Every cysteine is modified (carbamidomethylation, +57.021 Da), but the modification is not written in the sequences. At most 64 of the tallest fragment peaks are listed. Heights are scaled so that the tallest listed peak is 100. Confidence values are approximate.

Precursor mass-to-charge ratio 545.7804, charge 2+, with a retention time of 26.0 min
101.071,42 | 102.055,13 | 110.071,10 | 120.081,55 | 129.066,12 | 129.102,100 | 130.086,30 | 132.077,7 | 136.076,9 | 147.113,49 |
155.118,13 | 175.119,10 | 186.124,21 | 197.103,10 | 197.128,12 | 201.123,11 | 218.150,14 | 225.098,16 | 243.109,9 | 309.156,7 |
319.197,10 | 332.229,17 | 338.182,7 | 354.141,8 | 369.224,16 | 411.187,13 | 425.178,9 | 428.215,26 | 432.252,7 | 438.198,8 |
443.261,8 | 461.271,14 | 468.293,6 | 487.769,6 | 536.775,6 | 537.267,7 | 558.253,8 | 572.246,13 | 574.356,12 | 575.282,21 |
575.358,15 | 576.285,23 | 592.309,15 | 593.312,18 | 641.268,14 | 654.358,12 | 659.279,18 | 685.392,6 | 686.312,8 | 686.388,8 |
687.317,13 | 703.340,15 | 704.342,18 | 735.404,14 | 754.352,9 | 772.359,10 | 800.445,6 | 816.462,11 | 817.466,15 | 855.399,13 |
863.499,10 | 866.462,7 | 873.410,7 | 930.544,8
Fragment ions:
147.113 → y1 +K
218.150 → y2 +A
319.197 → y3 +T
243.109 → b2 +QN
659.279 → b6
772.359 → b7 +L
873.410 → b8 +T
129.102 → y1-H2O
130.086 → y1-NH3
201.123 → y2-NH3
225.098 → b2-H2O
354.141 → b3-H2O
425.178 → b4-H2O
572.246 → b5-H2O
641.268 → b6-H2O
754.352 → b7-H2O
855.399 → b8-H2O
101.071 → a1
536.775 → prec-H2O 2+
537.267 → prec-NH3 2+
102.055 → immonium E
120.081 → immonium F
Call: QNEAFS[Dehydrated]LTAK 50%; or QNE[Dehydrated]AFSLTAK 35%

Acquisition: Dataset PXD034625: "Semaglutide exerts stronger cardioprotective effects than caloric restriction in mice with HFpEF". The sample derives from Mus musculus. Peptides were produced with trypsin as the protease. Note that fragmentation was by HCD.